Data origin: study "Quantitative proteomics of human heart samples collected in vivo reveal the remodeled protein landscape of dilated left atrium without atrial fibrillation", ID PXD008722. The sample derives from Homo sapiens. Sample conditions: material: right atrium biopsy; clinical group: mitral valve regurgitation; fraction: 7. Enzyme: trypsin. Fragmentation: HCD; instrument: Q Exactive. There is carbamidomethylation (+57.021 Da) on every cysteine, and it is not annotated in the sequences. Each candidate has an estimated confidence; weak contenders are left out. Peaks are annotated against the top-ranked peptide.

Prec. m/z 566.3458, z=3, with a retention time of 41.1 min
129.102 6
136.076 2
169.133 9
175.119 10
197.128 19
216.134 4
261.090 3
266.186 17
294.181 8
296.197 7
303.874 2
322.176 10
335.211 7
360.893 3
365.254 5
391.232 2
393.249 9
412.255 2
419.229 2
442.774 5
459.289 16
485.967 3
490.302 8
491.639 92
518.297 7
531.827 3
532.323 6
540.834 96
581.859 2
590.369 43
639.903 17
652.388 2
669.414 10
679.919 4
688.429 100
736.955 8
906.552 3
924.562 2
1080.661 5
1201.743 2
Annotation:
  175.119 y_1
  669.414 y_6
  335.211 y_6++
  442.774 y_8++
  1080.661 y_10
  540.834 y_10++
  590.369 y_11++
  639.903 y_12++
  688.429 y_13++
  459.289 y_13+++
  736.955 y_14++
  491.639 y_14+++
  322.176 b_3
  419.229 b_4
  518.297 b_5
  652.388 y_6-NH3
  531.827 y_10-H2O++
  532.323 y_10-NH3++
  581.859 y_11-NH3++
  679.919 y_13-NH3++
  197.128 a_2
  294.181 a_3
  391.232 a_4
  490.302 a_5
  216.134 internal SK
  296.197 internal PVV
  393.249 internal PPVV
  412.255 internal PVSK
Candidates: {"(-17.03)-QLPPVVPVSKPGALRR": "99%"}
PTMs: cyclisation to pyroglutamate on the N-terminus
Elemental formula: C78H133N23O19
Theoretical neutral mass: 1696.0148 Da
Matched intensity: 90%
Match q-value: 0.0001
Protein match: Telethonin (TCAP, O15273)
Organism: Homo sapiens
Stretches of unproven order: Q1-L2, P7-V8, S9-K10, P11-R15